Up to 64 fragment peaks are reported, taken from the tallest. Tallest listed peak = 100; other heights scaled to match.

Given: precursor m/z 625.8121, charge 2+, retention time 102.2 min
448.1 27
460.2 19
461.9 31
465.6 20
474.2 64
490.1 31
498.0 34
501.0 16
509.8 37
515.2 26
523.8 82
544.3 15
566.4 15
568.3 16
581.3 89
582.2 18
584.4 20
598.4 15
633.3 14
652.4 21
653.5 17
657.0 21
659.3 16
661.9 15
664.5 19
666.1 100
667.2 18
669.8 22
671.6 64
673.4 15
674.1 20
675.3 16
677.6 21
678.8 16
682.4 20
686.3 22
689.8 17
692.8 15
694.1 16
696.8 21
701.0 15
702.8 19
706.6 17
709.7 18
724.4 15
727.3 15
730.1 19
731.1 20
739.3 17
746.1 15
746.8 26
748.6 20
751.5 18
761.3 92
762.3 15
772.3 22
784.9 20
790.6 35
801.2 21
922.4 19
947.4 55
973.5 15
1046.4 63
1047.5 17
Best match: DPLHGLQWVDA (prob. 0.99)
Modified residues: none | Molecular formula: C57H83N15O17 | Intensity explained: 32% | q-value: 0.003 | Protein's organism: Schizosaccharomyces pombe
Annotation:
m/z 490.1: y4
m/z 731.1: y6
m/z 633.3: b6
m/z 761.3: b7
m/z 947.4: b8
m/z 474.2: b8 2+
m/z 1046.4: b9
m/z 523.8: b9 2+
m/z 581.3: b10 2+
m/z 762.3: b7 M+1
m/z 1047.5: b9 M+1

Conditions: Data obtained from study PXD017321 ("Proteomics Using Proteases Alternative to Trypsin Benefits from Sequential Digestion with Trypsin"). The sample derives from Schizosaccharomyces pombe OY26. Experimental condition: strain: oy26; material: whole cell lysate; extract: in-gel digest with AspN. The proteins were cleaved with Asp-N. The instrument was LTQ Orbitrap Elite, and the fragmentation method was CID. MS2 resolution: low (0.5 m/z tolerance).